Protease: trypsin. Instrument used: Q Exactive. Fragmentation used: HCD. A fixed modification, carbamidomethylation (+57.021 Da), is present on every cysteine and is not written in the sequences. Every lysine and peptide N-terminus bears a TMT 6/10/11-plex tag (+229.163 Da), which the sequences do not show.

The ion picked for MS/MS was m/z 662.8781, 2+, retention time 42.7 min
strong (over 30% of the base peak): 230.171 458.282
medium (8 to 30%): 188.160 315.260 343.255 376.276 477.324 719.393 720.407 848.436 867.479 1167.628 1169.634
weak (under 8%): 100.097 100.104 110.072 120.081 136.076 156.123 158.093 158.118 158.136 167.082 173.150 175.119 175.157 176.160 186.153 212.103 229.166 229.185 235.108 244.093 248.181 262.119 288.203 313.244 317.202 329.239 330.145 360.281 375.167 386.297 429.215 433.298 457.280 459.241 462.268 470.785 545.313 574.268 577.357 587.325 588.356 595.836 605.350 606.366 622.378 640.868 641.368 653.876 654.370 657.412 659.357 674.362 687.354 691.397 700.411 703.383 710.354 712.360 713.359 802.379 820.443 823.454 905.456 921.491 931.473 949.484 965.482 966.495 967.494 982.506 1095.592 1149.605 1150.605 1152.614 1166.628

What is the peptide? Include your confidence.
LDFNETK (prob. 0.99)

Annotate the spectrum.
120.081  Imm-F
230.171  whole tag
244.093  internal NE
262.119  internal FN
315.260  a1
343.255  b1
376.276  y1
458.282  b2
477.324  y2
577.357  a3
588.356  y3-H2O
605.350  b3
606.366  y3
653.876  p-H2O(2+)
654.370  p-NH3(2+)
691.397  a4
703.383  y4-NH3
719.393  b4
720.407  y4
820.443  a5
848.436  b5
867.479  y5
921.491  a6
931.473  b6-H2O
949.484  b6
965.482  y6-NH3
982.506  y6

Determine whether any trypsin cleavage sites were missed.
Count: 0.

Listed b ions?
b1, b2, b3, b4, b5 and b6.